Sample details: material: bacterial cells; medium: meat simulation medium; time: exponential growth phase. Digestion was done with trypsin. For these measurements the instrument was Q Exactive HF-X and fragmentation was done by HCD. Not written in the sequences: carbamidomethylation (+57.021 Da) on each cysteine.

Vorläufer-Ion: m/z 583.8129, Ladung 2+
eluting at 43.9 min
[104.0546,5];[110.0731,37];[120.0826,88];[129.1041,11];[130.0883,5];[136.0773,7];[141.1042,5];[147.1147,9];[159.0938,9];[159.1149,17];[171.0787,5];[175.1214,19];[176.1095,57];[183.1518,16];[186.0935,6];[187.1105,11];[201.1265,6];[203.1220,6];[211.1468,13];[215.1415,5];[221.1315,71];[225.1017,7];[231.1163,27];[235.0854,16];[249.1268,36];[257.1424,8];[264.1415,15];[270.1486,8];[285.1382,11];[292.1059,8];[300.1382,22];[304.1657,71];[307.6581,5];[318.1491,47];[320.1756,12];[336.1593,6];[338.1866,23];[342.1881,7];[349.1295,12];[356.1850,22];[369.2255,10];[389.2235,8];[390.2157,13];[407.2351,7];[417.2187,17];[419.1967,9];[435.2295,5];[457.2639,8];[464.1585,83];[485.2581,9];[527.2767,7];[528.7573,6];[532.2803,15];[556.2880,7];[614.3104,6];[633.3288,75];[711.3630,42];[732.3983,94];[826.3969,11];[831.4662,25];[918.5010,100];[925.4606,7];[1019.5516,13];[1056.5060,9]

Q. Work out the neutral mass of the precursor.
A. The value is 1165.611 Da, the product of (m/z − 1.00728) and 2.

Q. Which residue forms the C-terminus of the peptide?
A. Arginine, symbol R.

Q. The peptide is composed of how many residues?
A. It has 10 residues.

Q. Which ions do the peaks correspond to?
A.
| m/z | ion |
|---|---|
| 120.0826 | imm F |
| 159.1149 | int(SV-CO) |
| 175.1214 | y1 |
| 187.1105 | int(SV) |
| 201.1265 | int(VT) |
| 215.1415 | int(TI) |
| 221.1315 | a2 |
| 231.1163 | b2-H2O |
| 249.1268 | b2 |
| 304.1657 | y2 |
| 318.1491 | b3-H2O |
| 336.1593 | b3 |
| 407.2351 | y7-H2O²⁺ |
| 417.2187 | b4-H2O |
| 419.1967 | y3 |
| 435.2295 | b4 |
| 532.2803 | y4 |
| 633.3288 | y5 |
| 732.3983 | y6 |
| 831.4662 | y7 |
| 918.5010 | y8 |
| 1019.5516 | y9 |

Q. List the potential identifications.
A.
1) FTSVVTIDER, 99%

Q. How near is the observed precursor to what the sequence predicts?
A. The mass error is +11.4 ppm, as the calculated m/z is 583.8062.

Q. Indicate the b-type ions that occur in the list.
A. b2, b3 and b4.